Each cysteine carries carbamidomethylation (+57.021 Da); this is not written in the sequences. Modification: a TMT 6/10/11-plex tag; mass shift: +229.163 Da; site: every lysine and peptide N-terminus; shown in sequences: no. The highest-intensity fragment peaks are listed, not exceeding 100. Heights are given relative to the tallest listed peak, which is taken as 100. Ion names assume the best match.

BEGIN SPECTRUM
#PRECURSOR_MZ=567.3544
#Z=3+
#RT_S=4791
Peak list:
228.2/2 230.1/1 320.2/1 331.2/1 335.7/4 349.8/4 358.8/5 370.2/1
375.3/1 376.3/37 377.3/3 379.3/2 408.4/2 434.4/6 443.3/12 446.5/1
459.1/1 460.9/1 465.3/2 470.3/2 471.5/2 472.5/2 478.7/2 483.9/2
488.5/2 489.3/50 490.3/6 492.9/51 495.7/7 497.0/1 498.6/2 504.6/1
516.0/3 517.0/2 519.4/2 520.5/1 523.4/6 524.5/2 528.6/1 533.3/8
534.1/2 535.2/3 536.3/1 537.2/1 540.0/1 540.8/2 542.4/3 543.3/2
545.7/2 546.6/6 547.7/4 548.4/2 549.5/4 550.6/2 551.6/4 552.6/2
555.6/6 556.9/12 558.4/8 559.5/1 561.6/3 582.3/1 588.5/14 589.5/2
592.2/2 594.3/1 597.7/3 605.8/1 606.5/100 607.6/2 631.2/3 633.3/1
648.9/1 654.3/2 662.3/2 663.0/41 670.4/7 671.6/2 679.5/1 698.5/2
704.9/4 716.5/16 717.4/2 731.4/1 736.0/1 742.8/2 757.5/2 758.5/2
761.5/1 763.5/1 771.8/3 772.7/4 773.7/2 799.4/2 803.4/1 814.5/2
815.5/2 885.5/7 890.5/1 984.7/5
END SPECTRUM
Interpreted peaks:
| m/z | ion |
|---|---|
| 376.3 | y1 |
| 489.3 | y2 |
| 588.5 | y3 |
| 716.5 | y4 |
| 815.5 | y5 |
| 516.0 | y7++ |
| 542.4 | b4 |
| 670.4 | b5 |
| 757.5 | b6 |
| 379.3 | b6++ |
| 885.5 | b7 |
| 984.7 | b8 |
| 492.9 | b8++ |
| 556.9 | b9++ |
| 606.5 | b10++ |
| 663.0 | b11++ |
| 443.3 | a3 or b7++ |
| 377.3 | y1 iso1 |
| 490.3 | y2 iso1 |
| 589.5 | y3 iso1 |
| 671.6 | b5 iso1 |
| 717.4 | y4 iso1 |
ID: VAAAQSQVQVLK
Confidence: 99%
Mods: only the fixed ones
Elemental formula: C70[13C]8H136N18[15N]2O21
Theoretical neutral mass: 1699.0398 Da
Share of listed intensity explained: 67%
Bond coverage: 8 of 11
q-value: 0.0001
Protein's organism: Homo sapiens
Measured neutral mass: 1699.041 Da
Order not fixed by the main ion series: V1-A4

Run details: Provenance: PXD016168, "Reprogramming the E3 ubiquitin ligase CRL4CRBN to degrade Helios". Sample origin: Homo sapiens. Conditions of this sample: run type: fraction series; strain: Jurkat; material: cells; health: T-cell acute lymphoblastic leukemia cell line; time: 4 hours; tmt channels: vehicle (DMSO) x3, ALV1 1 µM, ALV2 1 µM; fraction: 8. For digestion, trypsin was used. Spectra were recorded on Orbitrap Fusion Lumos using CID fragmentation. Fragment m/z values are accurate only to about 0.5.